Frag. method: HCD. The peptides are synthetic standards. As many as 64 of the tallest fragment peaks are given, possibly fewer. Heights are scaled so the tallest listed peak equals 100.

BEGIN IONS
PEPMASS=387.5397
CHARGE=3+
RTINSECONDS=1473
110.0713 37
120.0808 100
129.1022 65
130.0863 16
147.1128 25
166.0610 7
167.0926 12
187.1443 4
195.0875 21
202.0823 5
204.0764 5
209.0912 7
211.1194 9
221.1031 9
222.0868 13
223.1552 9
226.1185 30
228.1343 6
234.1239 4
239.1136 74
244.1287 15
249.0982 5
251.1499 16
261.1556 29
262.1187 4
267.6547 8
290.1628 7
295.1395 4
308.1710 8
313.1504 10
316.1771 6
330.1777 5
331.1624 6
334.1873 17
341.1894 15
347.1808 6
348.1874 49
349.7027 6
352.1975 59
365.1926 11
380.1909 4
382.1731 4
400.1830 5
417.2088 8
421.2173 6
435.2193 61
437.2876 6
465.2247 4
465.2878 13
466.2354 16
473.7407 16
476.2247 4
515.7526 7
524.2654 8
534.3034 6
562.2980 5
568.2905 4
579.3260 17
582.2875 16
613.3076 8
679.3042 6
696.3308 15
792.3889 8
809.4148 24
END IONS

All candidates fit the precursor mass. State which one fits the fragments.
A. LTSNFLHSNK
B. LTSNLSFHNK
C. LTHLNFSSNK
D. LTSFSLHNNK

Choose C, LTHLNFSSNK. Matched b and y ions stand at 5 for A, 4 for B, 12 for C and 4 for D.

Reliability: 0.99
Ions assigned:
- 110.0713: imm(H)
- 120.0808: imm(F)
- 129.1022: y1-H2O
- 130.0863: y1-NH3
- 147.1128: y1
- 187.1443: a2
- 202.0823: internal SN
- 211.1194: internal TH-CO
- 221.1031: internal TH-H2O
- 223.1552: internal HL-CO
- 228.1343: internal LN
- 234.1239: internal NF-CO
- 239.1136: internal TH
- 244.1287: y2-NH3
- 251.1499: internal HL
- 261.1556: y2
- 262.1187: internal NF
- 290.1628: b5++
- 330.1777: y3-H2O
- 331.1624: y3-NH3
- 334.1873: b3-H2O
- 348.1874: y3
- 352.1975: b3
- 365.1926: internal HLN
- 417.2088: y4-H2O
- 435.2193: y4
- 465.2247: y8-NH3++
- 473.7407: y8++
- 515.7526: y9-NH3++
- 524.2654: y9++
- 562.2980: b5-NH3
- 579.3260: b5
- 582.2875: y5
- 679.3042: y6-NH3
- 696.3308: y6
- 792.3889: y7-NH3
- 809.4148: y7